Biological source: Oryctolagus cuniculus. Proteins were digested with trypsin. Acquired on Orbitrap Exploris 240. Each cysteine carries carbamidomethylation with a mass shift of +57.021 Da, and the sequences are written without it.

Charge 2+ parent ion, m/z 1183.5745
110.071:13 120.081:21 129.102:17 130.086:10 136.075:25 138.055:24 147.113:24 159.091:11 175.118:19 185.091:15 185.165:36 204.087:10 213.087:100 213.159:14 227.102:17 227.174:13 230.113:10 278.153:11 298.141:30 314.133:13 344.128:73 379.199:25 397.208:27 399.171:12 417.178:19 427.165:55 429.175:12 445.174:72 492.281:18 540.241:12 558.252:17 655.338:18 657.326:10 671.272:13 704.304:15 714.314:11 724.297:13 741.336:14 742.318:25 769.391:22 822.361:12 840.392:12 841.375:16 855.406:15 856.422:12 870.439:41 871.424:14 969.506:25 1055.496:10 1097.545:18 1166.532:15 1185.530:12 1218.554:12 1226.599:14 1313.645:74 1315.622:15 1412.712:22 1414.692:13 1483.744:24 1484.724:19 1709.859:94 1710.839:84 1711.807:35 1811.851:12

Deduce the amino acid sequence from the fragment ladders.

The neutral mass calculated from the precursor m/z 1183.5745 and charge 2+ is 2365.134 Da.

The y ions, taken from the C-terminus, build up from water plus a proton (19.018):
y1 147.113: +128.095 = K
y2 278.153: +131.040 = M
y3 379.199: +101.046 = T
y4 492.281: +113.082 = L/I
y5 655.338: +163.057 = Y
y6 769.391: +114.053 = N
y7 870.439: +101.048 = T
y8 969.506: +99.067 = V
y9 1097.545: +128.039 = Q
y10 1226.599: +129.054 = E
y11 1313.645: +87.046 = S
y12 1412.712: +99.067 = V
y13 1483.744: +71.032 = A
y15 1709.859: +226.115 = a gap that may be E + P (this step gives no order)
Beyond the last y ion, up to the whole peptide (MH+): 656.28 = a gap, not read here

We read the b series from the N-terminus, starting from a proton (1.007):
b2 213.159: +212.152 = a gap that may be L/I + V (this step gives no order)
b 657.326: +444.167 = a gap, not read here
b 1711.807: +1054.481 = a gap, not read here

What the steps support is (212.152 Da)(444.167 Da)(226.115 Da)AVSEQVTNYLTMK; they leave the rest open. L stands for leucine or isoleucine, which have the same mass.

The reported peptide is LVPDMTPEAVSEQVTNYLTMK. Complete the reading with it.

- LV: calculated 212.152, observed 212.152
- PDMT: calculated 444.168, observed 444.167
- PE: calculated 226.095, observed 226.115
Whole peptide: calculated 2365.155 Da, measured 2365.134.

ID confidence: high, 90%
Ion assignments: 129.102 (y1-H2O); 130.086 (y1-NH3); 136.075 (immonium Y); 147.113 (y1); 185.165 (a2); 213.159 (b2); 278.153 (y2); 298.141 (int(PEA)); 344.128 (int(PDM)); 379.199 (y3); 397.208 (int(PEAV)); 445.174 (int(PDMT)); 492.281 (y4); 655.338 (y5); 657.326 (b6); 671.272 (int(PDMTPE)); 769.391 (y6); 870.439 (y7); 969.506 (y8); 1097.545 (y9); 1226.599 (y10); 1313.645 (y11); 1412.712 (y12); 1483.744 (y13); 1709.859 (y15); 1711.807 (b16)